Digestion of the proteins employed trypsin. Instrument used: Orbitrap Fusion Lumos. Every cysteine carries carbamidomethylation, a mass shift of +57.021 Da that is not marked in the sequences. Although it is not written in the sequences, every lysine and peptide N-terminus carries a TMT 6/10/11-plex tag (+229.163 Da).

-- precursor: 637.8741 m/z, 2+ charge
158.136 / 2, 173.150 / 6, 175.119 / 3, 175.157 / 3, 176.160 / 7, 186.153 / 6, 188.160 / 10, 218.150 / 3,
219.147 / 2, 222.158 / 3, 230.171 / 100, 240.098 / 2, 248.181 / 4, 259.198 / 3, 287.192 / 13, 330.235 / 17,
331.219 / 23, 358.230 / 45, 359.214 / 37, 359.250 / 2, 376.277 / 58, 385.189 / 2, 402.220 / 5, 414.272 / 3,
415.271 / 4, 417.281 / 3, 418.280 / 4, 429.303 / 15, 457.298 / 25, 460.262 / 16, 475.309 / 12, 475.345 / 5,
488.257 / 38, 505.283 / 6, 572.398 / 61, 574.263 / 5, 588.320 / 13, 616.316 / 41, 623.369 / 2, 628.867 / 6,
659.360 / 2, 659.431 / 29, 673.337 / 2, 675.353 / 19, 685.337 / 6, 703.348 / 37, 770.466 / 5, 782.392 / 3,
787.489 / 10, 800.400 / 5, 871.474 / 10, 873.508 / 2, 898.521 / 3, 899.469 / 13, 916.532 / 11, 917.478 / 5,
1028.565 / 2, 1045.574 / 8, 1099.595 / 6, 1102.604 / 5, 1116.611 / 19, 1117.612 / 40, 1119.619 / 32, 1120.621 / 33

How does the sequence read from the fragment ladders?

Precursor m/z 637.8741 at 2+ works out to 1273.734 Da neutral mass.

y series, C-terminal residue first, counted from water plus a proton (19.018):
y1 376.277: +357.259 = K(+229.16)
y2 475.345: +99.068 = V
y3 572.398: +97.053 = P
y4 659.431: +87.033 = S
y5 787.489: +128.058 = Q
y6 916.532: +129.043 = E
Whole peptide (MH+) minus the last y ion: 358.21 = E with the terminal +229.16

The b ions, taken from the N-terminus, build up from a proton (1.007):
b1 359.214: +358.207 = E with the terminal +229.16
b2 488.257: +129.043 = E
b3 616.316: +128.059 = Q
b4 703.348: +87.032 = S
b5 800.400: +97.052 = P
b6 899.469: +99.069 = V
MH+ - H2O - last b ion: 357.26 = K(+229.16)

Peptide: EEQSPVK | calculated mass: 1273.728 Da.

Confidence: 99%
Peak labels:
m/z 230.171: whole tag
m/z 331.219: a1
m/z 359.214: b1
m/z 359.250: y1-17
m/z 376.277: y1
m/z 460.262: a2
m/z 475.345: y2
m/z 488.257: b2
m/z 572.398: y3
m/z 588.320: a3
m/z 616.316: b3
m/z 628.867: precursor-18^2
m/z 659.431: y4
m/z 675.353: a4
m/z 685.337: b4-18
m/z 703.348: b4
m/z 770.466: y5-17
m/z 782.392: b5-18
m/z 787.489: y5
m/z 800.400: b5
m/z 871.474: a6
m/z 898.521: y6-18
m/z 899.469: b6
m/z 916.532: y6